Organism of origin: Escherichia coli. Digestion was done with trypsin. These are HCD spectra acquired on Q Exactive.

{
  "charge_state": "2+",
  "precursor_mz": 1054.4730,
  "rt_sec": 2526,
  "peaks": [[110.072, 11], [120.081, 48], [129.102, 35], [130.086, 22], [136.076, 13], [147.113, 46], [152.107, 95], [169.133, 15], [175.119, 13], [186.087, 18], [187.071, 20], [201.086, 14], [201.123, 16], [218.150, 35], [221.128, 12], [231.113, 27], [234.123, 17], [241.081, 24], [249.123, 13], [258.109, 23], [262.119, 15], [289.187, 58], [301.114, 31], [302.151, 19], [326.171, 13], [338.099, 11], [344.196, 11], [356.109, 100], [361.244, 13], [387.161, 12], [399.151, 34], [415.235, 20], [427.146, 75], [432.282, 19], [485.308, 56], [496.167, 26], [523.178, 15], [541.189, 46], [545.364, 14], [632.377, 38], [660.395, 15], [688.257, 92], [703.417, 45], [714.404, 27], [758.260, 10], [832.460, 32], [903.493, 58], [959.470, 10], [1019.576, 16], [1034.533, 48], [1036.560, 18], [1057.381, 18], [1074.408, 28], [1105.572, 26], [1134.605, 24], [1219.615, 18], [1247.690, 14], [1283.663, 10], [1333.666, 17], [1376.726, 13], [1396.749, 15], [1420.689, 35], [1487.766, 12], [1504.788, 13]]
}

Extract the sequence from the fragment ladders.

The neutral mass calculated from the precursor m/z 1054.4730 and charge 2+ is 2106.931 Da.

Beginning at water plus a proton (19.018), read the y ions from the C-terminus:
y1 147.113: +128.095 = K
y2 218.150: +71.037 = A
y3 289.187: +71.037 = A
y? 485.308: +196.121 = a mass that would fit P + V
y? 632.377: +147.069 = F
y? 703.417: +71.040 = A
y? 832.460: +129.043 = E
y? 903.493: +71.033 = A
y? 1034.533: +131.040 = M
y? 1105.572: +71.039 = A
y? 1219.615: +114.043 = N
y? 1333.666: +114.051 = N
y? 1420.689: +87.023 = S
Remaining mass between the last y ion and MH+: 687.25 = an unread stretch

b series, reading in from the N-terminus, initial value a proton (1.007):
b? 241.081: +240.074 = an unread stretch
b? 356.109: +115.028 = D
b? 427.146: +71.037 = A
b? 541.189: +114.043 = N
b? 688.257: +147.068 = F
b? 1074.408: +386.151 = an unread stretch

From these steps alone: (240.074 Da)DANFSNNAMAEAF(196.121 Da)AAK.

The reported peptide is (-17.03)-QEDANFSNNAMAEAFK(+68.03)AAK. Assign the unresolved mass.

240.074 Da is (-17.03)-QE, whose residues add up to 240.075.
196.121 Da is K(+68.03), whose residues add up to 196.121.
Its calculated mass is 2106.932 Da, and the precursor gives 2106.931.

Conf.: confident, 99%
Annotated peaks: 120.081 F immonium | 129.102 y1-H2O | 130.086 y1-NH3 | 147.113 y1 | 186.087 int AN | 187.071 int DA | 201.086 int AE | 201.123 y2-NH3 | 218.150 y2 | 234.123 int NF-CO | 241.081 b2 | 262.119 int NF | 289.187 y3 | 301.114 int DAN | 338.099 b3-H2O | 344.196 int FK(+68.03) | 356.109 b3 | 387.161 int SNNA | 399.151 a4 | 415.235 int AFK(+68.03) | 427.146 b4 | 485.308 y4 | 523.178 b5-H2O | 541.189 b5 | 632.377 y5 | 688.257 b6 | 703.417 y6 | 758.260 b7-NH3 | 832.460 y7 | 903.493 y8 | 1034.533 y9 | 1057.381 b10-NH3 | 1074.408 b10 | 1105.572 y10 | 1219.615 y11 | 1333.666 y12 | 1420.689 y13